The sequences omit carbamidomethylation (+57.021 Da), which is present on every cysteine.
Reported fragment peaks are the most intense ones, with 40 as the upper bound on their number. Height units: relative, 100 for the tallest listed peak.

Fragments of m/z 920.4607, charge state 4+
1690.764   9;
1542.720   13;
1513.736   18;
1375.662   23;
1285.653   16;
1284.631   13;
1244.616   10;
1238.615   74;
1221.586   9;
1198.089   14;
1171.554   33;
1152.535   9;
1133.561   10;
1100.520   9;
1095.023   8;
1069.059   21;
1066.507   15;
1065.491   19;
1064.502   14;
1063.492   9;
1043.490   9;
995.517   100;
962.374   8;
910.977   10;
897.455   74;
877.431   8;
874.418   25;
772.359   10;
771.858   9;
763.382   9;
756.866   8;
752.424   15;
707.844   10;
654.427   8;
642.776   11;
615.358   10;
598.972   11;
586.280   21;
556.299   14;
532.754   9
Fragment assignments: 556.299 PALHH internal; 586.280 b10^2; 615.358 PVPALH internal; 756.866 y12^2; 771.858 b13^2; 772.359 b13^2 iso1; 874.418 b7; 877.431 y7-18; 897.455 y15^2; 995.517 y17^2; 1069.059 y18^2; 1100.520 b9; 1133.561 y19^2; 1171.554 b10; 1198.089 y20^2; 1221.586 y10-17; 1238.615 y10; 1284.631 b11; 1375.662 y11; 1542.720 b13
Proposed peptide: LNAYFHQPEAIEEFPVPALHHPVFQQESFTR (prob. 90%)
Modified residues: none | Precursor mass error: +2.2 ppm | Intensity explained: 69% | Cleavages seen: 11 of 30 | Protein match: Methylated-DNA--protein-cysteine methyltransferase (MGMT, P16455) | Protein's organism: Homo sapiens | Measured neutral mass: 3677.814 Da

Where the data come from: In terms of species, the sample is from Homo sapiens. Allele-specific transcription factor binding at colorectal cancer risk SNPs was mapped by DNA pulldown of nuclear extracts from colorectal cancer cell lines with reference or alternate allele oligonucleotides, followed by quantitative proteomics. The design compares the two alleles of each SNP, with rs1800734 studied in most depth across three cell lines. The sample: strain: LoVo. Fragmentation method: HCD.